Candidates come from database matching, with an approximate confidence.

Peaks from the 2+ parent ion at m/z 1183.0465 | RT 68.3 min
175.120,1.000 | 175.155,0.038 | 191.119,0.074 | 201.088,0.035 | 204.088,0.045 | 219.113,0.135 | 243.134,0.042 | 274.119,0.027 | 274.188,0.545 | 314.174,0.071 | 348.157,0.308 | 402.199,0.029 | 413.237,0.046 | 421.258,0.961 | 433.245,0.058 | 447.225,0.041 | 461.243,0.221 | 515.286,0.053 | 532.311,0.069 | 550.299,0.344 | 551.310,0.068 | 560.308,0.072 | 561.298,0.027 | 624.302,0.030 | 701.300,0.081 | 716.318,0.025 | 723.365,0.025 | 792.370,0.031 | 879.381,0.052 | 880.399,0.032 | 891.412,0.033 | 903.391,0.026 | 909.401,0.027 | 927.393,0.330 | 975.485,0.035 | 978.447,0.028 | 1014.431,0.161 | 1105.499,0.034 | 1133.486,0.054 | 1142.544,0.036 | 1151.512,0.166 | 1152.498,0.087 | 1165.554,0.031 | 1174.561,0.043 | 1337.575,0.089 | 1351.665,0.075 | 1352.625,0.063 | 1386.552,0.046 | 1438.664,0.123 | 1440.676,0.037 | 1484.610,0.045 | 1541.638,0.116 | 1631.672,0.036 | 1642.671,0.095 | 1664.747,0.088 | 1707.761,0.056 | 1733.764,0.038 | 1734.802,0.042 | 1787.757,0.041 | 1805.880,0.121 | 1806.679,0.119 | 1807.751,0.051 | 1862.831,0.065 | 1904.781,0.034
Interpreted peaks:
175.120 → y1
274.188 → y2
421.258 → y3
550.299 → y4
701.300 → y5
927.393 → y7
1014.431 → y8
1337.575 → y10
1484.610 → y11
1541.638 → y12
1642.671 → y13
903.391 → y14^2
219.113 → b2
348.157 → b3
461.243 → b4
560.308 → b5
723.365 → b6
1351.665 → b11
1438.664 → b12
1664.747 → b14
1133.486 → y9-H2O
1787.757 → y14-H2O
191.119 → a2
433.245 → a4
532.311 → a5
201.088 → AE internal
243.134 → EL internal
314.174 → AEL internal
Best match: FAELVYTGFWHSPEC(triox)EFVR, fairly high
Mods: trioxidation on C15 | Molecular formula: C110H149N25O32S | Monoisotopic mass: 2364.0521 Da | Precursor error: +11.1 ppm | Share of listed intensity explained: 75% | Cleavages seen: 15 of 18 | From protein: Argininosuccinate synthase (ASS1, P00966) | Location: 317-335 | Taxon: Homo sapiens | Order not fixed by the main ion series: F1-A2, W10-H11, P13-E14

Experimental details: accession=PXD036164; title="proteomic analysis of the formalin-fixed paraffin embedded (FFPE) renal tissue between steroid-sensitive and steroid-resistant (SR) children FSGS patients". Source organism: Homo sapiens. Pediatric focal segmental glomerulosclerosis patients were compared by steroid response to find proteins and pathways linked to steroid resistance. Formalin-fixed paraffin-embedded renal biopsies from steroid-sensitive and steroid-resistant patients were profiled by label-free LC-MS/MS proteomics. Experimental condition: material: kidney biopsy, formalin-fixed paraffin-embedded; clinical group: focal segmental glomerulosclerosis (children). Cleavage enzyme: trypsin. The fragmentation method was HCD, and the measurements were made on Q Exactive HF.